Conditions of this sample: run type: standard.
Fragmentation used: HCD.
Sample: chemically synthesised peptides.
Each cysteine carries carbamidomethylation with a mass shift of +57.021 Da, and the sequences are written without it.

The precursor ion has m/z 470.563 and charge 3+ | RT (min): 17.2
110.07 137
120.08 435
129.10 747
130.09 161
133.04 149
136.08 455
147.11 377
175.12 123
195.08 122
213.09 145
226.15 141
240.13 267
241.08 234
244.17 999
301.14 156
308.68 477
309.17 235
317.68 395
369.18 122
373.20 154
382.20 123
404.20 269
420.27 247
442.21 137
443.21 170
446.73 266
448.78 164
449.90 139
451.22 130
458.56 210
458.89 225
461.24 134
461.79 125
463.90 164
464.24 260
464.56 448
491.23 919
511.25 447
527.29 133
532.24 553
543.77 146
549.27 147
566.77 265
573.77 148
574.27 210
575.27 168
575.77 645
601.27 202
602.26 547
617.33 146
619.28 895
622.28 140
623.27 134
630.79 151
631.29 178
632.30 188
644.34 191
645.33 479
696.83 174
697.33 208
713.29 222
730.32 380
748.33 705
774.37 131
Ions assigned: 120.08 b2-H2O++; 129.10 y1-H2O; 130.09 y1-NH3; 133.04 imm(C(cam)); 136.08 imm(Y); 147.11 y1; 226.15 y2-H2O; 240.13 b2-NH3; 244.17 y2; 301.14 y5-H2O++; 369.18 b3-NH3; 404.20 y3; 451.22 b7-H2O++; 464.56 prec-H2O+++; 491.23 y4; 532.24 b4-NH3; 549.27 b4; 601.27 y5-H2O; 602.26 y5-NH3; 619.28 y5; 623.27 b10-H2O++; 632.30 b10++; 644.34 b5-H2O; 645.33 b5-NH3; 730.32 y6-H2O; 748.33 y6; 774.37 b6-NH3
Likeliest peptide: QKEYLEQSCPK
Est. probability: 0.99
Molecular formula: C60H96N16O21S
Calculated mass: 1408.6657 Da
Bonds covered: 7 of 10
Precursor neutral mass: 1408.667 Da
Residues whose order the peaks leave open: Q1-Y4